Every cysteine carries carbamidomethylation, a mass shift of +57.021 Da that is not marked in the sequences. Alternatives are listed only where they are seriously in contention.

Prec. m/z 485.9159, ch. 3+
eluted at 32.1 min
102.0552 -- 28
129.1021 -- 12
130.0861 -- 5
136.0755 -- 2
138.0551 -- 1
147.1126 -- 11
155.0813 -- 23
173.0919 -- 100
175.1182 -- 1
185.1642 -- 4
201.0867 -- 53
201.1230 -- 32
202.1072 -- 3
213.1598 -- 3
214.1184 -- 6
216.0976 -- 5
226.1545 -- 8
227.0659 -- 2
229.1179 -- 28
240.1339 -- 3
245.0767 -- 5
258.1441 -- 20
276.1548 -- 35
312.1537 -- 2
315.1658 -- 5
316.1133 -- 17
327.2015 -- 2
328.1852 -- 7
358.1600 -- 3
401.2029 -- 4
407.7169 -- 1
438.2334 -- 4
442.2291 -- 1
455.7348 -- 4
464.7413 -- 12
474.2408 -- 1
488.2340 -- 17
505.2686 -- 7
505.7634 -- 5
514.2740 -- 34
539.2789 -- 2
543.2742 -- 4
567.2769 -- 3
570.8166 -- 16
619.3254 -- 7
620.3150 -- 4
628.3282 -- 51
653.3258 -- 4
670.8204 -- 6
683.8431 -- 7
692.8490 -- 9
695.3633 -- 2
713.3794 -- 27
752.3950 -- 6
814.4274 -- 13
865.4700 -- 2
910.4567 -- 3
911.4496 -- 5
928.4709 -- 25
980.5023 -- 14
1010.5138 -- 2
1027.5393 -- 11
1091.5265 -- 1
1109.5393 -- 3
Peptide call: AEDIVNTPKPDEK, probability 99%
PTMs: none | Formula: C62H102N16O24 | Precursor mass error: +0.4 ppm | Share of listed intensity explained: 88% | Bonds covered: 10 of 12 | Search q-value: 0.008 | Protein's organism: Mus musculus | Observed mass: 1454.726 Da | Residues whose order the peaks leave open: P8-K9, P10-D11
Interpreted peaks: 102.06 is E immonium; 129.10 is y1-H2O; 130.09 is y1-NH3; 147.11 is y1; 173.09 is a2; 185.16 is internal IV-CO; 201.09 is b2; 201.12 is internal DI-CO; 213.16 is internal IV; 214.12 is internal VN; 216.10 is internal NT; 226.15 is internal PK; 227.07 is internal ED-H2O; 229.12 is internal DI; 245.08 is internal ED; 258.14 is y2-H2O; 276.15 is y2; 315.17 is internal VNT; 316.11 is b3; 327.20 is internal IVN; 328.19 is internal DIV; 358.16 is internal EDI; 407.72 is y7²⁺; 438.23 is internal PKPD; 442.23 is internal DIVN; 455.73 is y8-H2O²⁺; 464.74 is y8²⁺; 488.23 is y4; 505.27 is y9-H2O²⁺; 505.76 is y9-NH3²⁺; 514.27 is y9²⁺; 567.28 is internal PKPDE; 570.82 is y10²⁺; 619.33 is y11-H2O²⁺; 628.33 is y11²⁺; 683.84 is y12-H2O²⁺; 692.85 is y12²⁺; 713.38 is y6; 814.43 is y7; 910.46 is y8-H2O; 911.45 is y8-NH3; 928.47 is y8; 1010.51 is y9-NH3; 1027.54 is y9

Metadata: The sample comes from Mus musculus. Experimental condition: extract: anion exchange (Resource Q) protein complex fraction, SDS-PAGE lane in-gel digest. The proteins had been digested by trypsin. Recorded with HCD fragmentation (instrument: Q Exactive).